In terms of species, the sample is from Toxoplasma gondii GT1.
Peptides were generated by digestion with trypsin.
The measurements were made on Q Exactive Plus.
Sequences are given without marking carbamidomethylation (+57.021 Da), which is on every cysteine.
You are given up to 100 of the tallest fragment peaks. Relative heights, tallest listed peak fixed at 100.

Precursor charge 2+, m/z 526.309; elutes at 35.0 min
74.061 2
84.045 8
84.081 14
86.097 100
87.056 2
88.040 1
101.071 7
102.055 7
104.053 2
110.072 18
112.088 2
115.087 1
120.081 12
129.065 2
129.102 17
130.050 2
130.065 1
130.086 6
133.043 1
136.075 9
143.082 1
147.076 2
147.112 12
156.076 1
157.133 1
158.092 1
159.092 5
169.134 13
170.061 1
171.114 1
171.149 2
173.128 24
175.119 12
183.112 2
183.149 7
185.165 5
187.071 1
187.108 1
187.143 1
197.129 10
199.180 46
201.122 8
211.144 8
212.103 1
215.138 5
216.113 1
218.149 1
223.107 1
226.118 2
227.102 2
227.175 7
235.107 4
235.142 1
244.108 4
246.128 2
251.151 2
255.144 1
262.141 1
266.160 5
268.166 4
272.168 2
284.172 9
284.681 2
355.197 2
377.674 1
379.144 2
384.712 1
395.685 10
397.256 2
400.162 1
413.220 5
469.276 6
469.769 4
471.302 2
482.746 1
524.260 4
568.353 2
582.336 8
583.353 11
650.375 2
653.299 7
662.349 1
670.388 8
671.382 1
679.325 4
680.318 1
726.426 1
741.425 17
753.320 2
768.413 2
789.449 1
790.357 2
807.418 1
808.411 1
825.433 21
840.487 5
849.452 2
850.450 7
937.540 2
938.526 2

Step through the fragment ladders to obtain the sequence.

With m/z 526.309 and charge 2+, the precursor has a neutral mass of 1050.603 Da.

y series, read from the C-terminus, beginning at water plus a proton (19.018):
y1 147.112: +128.094 = K
y2 284.172: +137.060 = H
y3 397.256: +113.084 = L/I
y5 582.336: +185.080 = a gap that fits A + N, or G + Q (order open)
y6 768.413: +186.077 = W
y7 825.433: +57.020 = G
y8 938.526: +113.093 = L/I
Delta mass, final y ion to intact peptide (MH+): 113.08 = L/I

From these steps alone: LLGW[gap 185.080]LHK. Mass does not tell L from I, so L stands for either.

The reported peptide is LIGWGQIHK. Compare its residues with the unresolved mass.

GQ weighs 185.080, for the gap of 185.080.
Total: 1050.597 Da calculated, 1050.603 Da from the precursor.

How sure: 90%
Peak labels: immonium Q-NH3 = 84.045, immonium K-NH3 = 84.081, immonium L/I = 86.097, immonium Q = 101.071, immonium H = 110.072, y1-H2O+ = 129.102, y1-NH3+ = 130.086, y1+ = 147.112, immonium W = 159.092, internal IG = 171.114, a2+ = 199.180, internal GW-CO = 216.113, b2+ = 227.175, internal GW = 244.108, internal IH = 251.151, y2-H2O+ = 266.160, y2+ = 284.172, y6++ = 384.712, y3+ = 397.256, y7++ = 413.220, y8++ = 469.769, y5+ = 582.336, y6+ = 768.413, y7-NH3+ = 808.411, y7+ = 825.433, y8+ = 938.526